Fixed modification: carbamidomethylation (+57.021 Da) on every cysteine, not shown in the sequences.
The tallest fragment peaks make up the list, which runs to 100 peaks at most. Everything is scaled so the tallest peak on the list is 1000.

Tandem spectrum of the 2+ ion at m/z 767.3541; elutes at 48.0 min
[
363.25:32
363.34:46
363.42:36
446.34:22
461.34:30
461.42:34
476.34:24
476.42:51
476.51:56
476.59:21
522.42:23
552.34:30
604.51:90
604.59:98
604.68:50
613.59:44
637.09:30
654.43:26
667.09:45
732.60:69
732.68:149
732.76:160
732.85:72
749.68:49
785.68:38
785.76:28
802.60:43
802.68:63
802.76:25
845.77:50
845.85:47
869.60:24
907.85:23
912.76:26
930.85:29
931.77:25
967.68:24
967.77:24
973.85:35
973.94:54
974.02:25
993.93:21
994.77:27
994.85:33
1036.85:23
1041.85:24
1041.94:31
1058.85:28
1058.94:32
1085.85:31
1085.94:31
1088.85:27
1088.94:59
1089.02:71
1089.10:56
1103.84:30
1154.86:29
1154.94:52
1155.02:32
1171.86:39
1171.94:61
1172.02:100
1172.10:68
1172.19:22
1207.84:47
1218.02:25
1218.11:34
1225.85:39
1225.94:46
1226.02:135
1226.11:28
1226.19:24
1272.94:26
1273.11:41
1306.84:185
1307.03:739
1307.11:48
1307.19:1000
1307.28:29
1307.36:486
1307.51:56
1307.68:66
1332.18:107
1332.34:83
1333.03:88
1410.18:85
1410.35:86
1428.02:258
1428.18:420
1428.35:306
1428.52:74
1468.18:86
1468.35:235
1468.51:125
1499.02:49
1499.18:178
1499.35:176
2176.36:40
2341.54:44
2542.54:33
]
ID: SDNEDQIQQITDK
Posterior probability: 0.85
Close rivals: anything else [0.15]
Molecular formula: C61H100N18O28 | Calculated monoisotopic mass: 1532.6954 Da | Mass error: -1.2 ppm | Share of listed intensity explained: 10% | Cleavages seen: 9 of 12 | Measured neutral mass: 1532.694 Da | Termini: one end was not made by the enzyme | Order taken from the database: S1-N3, D12-K13
Peak identities:
363.34: y3
476.51: y4
604.59: y5
732.76: y6
845.77: y7
973.94: y8
1088.94: y9
1218.02: y10
446.34: b4
802.68: b7
1058.85: b9
1171.94: b10
1272.94: b11
785.68: b7-NH3
912.76: b8-H2O
1154.86: b10-NH3

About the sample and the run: The study covers Mycoplasmoides genitalium G37 and Mycoplasma mycoides subsp. capri str. GM12. The study tests whether the surface protein hexosylation system, which uses hexoses cleaved from exogenous oligosaccharides, is conserved in minimal-genome mycoplasmas, including the synthetic minimal bacterium JCVI-Syn3A. Membrane-enriched proteins were digested and analysed by LC-MS/MS to find hexosylated peptides and sites. Sample conditions: strain: JCVI-Syn3A; material: membrane-enriched cell fraction; genotype: synthetic minimal genome; medium: SP4 medium with 3 mg/mL maltose; time: stationary phase; extract: trypsin/Lys-C digest, C18 cleanup. The proteins had been digested by trypsin. The instrument was LTQ Orbitrap Velos Pro. MS2 resolution: low (0.5 m/z tolerance).